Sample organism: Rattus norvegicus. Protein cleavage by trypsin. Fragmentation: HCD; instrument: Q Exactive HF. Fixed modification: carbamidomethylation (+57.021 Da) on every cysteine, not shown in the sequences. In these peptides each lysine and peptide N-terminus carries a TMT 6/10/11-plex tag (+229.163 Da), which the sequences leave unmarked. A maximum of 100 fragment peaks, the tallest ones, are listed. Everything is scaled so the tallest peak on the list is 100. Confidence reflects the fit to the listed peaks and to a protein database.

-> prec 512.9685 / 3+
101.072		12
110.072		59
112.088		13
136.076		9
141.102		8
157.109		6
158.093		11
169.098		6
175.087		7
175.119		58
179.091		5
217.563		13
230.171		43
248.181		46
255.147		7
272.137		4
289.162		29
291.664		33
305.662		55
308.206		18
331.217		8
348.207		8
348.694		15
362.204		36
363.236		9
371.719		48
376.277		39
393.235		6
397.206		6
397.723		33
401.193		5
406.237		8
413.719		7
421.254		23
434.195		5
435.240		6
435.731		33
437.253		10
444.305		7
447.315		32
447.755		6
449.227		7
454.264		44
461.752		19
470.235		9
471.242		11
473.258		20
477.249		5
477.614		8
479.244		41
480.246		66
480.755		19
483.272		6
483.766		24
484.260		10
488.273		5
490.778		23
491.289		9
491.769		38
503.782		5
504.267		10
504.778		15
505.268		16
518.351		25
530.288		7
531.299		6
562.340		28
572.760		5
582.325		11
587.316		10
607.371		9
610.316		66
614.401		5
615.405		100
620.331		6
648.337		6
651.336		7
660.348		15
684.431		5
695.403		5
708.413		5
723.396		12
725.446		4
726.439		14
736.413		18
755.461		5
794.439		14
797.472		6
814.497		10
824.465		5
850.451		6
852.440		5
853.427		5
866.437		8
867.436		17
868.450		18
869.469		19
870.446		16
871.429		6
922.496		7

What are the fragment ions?
* 376.277 = y1
* 447.315 = y2
* 518.351 = y3
* 615.405 = y4
* 308.206 = y4++
* 814.497 = y6
* 473.258 = b2
* 610.316 = b3
* 305.662 = b3++
* 723.396 = b4
* 362.204 = b4++
* 794.439 = b5
* 397.723 = b5++
* 922.496 = b6
* 461.752 = b6++
* 726.439 = y5-NH3
* 797.472 = y6-NH3
* 331.217 = a1
* 582.325 = a3
* 695.403 = a4
* 101.072 = immonium Q
* 110.072 = immonium H
* 230.171 = tag ion

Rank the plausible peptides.
#1 ENHLAQPAAK (0.99)

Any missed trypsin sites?
None.

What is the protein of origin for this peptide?
PR domain zinc finger protein 2 (Prdm2, Q63755), residues 861 to 870.

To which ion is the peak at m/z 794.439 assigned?
The ion b5 accounts for m/z 794.439: the first 5 residues (ENHLA), charge 1+.

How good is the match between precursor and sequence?
+0.7 ppm, based on a calculated m/z of 512.9681.